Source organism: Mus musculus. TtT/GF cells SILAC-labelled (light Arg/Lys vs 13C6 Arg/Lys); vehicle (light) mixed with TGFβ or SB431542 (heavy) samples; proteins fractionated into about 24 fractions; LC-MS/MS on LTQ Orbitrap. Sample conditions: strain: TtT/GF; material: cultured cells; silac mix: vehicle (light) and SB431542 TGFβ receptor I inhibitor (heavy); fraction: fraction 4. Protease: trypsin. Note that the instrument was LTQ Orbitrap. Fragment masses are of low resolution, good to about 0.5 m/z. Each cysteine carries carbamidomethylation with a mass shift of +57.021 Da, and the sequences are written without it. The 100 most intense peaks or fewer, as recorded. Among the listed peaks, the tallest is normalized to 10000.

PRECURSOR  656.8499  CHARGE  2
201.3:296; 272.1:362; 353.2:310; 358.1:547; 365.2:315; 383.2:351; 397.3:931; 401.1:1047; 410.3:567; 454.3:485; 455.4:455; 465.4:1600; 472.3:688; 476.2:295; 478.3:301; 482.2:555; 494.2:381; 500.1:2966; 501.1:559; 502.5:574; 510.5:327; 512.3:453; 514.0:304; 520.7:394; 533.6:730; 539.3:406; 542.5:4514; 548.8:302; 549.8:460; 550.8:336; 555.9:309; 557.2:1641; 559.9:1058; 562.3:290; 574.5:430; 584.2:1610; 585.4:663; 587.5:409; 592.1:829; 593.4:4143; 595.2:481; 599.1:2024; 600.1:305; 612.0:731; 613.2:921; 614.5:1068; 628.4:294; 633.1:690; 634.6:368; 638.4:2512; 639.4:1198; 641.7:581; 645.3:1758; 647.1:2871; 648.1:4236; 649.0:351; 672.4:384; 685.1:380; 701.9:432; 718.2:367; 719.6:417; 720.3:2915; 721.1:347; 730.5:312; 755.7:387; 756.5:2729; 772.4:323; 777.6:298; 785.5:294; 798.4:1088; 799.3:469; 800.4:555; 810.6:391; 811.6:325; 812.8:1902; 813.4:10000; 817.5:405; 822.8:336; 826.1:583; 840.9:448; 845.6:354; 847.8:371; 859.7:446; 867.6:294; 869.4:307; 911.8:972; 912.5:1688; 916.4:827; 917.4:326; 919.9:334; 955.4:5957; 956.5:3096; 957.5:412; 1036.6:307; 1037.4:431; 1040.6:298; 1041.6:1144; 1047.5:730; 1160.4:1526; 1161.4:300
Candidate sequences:
- AAEEVGYPVMIK[Label:13C(6)] [99%]
Mods: a heavy SILAC label on K12
Chemical formula: C53[13C]6H95N13O18S
Error: +0.9 ppm
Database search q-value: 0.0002
Protein: Acetyl-CoA carboxylase 1 (Acaca, Q5SWU9)
Taxon: Mus musculus
Precursor neutral mass: 1311.685 Da
Fragment matches:
  813.4 y(7)+
  648.1 parent-H2O++
  593.4 y(5)+
  500.1 b(5)+
  720.3 b(7)+
  756.5 y(6)+
  912.5 y(8)+
  557.2 b(6)+
  1160.4 b(11)+
  1041.6 y(9)+
  401.1 b(4)+
  397.3 y(3)+
  916.4 b(9)+
  1047.5 b(10)+
  472.3 a(5)+
  501.1 b(5)+ isotope
  482.2 b(5)-H2O+
  539.3 b(6)-H2O+
  817.5 b(8)+
  272.1 b(3)+
  383.2 b(4)-H2O+
  721.1 b(7)+ isotope
  917.4 b(9)+ isotope
  478.3 y(4)-H2O+
  1161.4 b(11)+ isotope